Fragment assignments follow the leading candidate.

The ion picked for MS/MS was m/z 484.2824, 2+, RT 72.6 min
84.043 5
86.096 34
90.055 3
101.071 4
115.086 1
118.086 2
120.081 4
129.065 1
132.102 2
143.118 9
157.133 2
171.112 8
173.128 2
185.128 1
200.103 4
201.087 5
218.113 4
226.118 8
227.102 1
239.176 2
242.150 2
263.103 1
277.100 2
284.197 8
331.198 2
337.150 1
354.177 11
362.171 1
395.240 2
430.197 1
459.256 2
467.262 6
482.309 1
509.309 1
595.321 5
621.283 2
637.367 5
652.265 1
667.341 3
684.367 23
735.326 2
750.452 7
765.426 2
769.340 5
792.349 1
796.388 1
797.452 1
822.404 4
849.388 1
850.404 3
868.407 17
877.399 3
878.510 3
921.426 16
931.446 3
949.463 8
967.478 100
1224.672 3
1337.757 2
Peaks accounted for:
90.055  y(1) +A
218.113  y(2) +Q
331.198  y(3) +I
459.256  y(4) +Q
684.367  y(6) +PQ
797.452  y(7) +L
171.112  b(2) +GL
284.197  b(3) +L
509.309  b(5) +PQ
637.367  b(6) +Q
750.452  b(7) +I
878.510  b(8) +Q
200.103  y(2)-H2O
201.087  y(2)-NH3
667.341  y(6)-NH3
143.118  a(2)
354.177  PQQ internal
467.262  LPQQ internal
595.321  PQQIQ internal
86.096  immonium L/I
101.071  immonium Q
Hits:
- GLLPQQIQA (confidence 99%)
PTMs: none
Bonds covered: 6 of 8
Source protein: SUN domain-containing protein 2 (SUN2, Q9UH99)
Position in protein: 440-448
Neutral mass: 966.550 Da

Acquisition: Species of origin: Homo sapiens. Recorded for this sample: run type: fraction series; strain: SK-N-MC expressing HLA-A*02:01; material: cells; health: Ewing sarcoma; treatment: untreated; extract: HLA class I peptides (bb7.2 immunoprecipitation); fraction: 10. These peptides were analyzed without prior protease digestion. Spectra were acquired on Orbitrap Fusion.